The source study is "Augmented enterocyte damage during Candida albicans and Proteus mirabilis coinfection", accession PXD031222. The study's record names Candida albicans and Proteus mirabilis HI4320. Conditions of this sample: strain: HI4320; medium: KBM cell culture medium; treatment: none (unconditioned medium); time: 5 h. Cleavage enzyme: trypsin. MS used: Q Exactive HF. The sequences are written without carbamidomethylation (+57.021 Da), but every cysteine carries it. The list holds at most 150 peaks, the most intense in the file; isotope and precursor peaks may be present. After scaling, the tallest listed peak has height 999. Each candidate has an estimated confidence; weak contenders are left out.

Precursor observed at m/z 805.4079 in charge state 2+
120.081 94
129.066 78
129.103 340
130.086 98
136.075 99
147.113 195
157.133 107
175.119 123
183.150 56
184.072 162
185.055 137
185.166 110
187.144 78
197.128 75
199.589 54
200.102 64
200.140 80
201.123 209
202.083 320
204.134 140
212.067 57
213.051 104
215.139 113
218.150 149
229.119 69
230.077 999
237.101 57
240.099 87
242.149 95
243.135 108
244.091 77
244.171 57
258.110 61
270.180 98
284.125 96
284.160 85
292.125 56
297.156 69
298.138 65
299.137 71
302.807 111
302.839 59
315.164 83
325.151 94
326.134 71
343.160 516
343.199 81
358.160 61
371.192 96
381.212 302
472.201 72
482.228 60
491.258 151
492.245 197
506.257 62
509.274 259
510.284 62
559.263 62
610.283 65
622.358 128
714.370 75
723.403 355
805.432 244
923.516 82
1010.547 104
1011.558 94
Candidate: NDIEQSTVTIQYAK
Reliability: almost certain
Mods: none
Molecular formula: C69H112N18O26
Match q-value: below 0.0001
Precursor neutral mass: 1608.801 Da
Residues whose order the peaks leave open: N1-D2, T7-V8
Interpreted peaks: y1-H2O 129.103; y1-NH3 130.086; Y immonium 136.075; y1 147.113; int TI-CO 187.144; int TI-H2O 197.128; y2-H2O 200.140; y2-NH3 201.123; a2 202.083; b2-H2O 212.067; b2-NH3 213.051; int TI 215.139; y2 218.150; int DI 229.119; b2 230.077; int EQ-H2O 240.099; int IQ 242.149; int IE 243.135; int EQ 258.110; a3 315.164; b3-H2O 325.151; b3-NH3 326.134; b3 343.160; int TIQ 343.199; int DIE 358.160; int IEQ 371.192; y3 381.212; b4 472.201; y4-H2O 491.258; y4-NH3 492.245; int TIQY 506.257; y4 509.274; y5 622.358; y6 723.403; y8 923.516; y9 1010.547; y9 13C 1011.558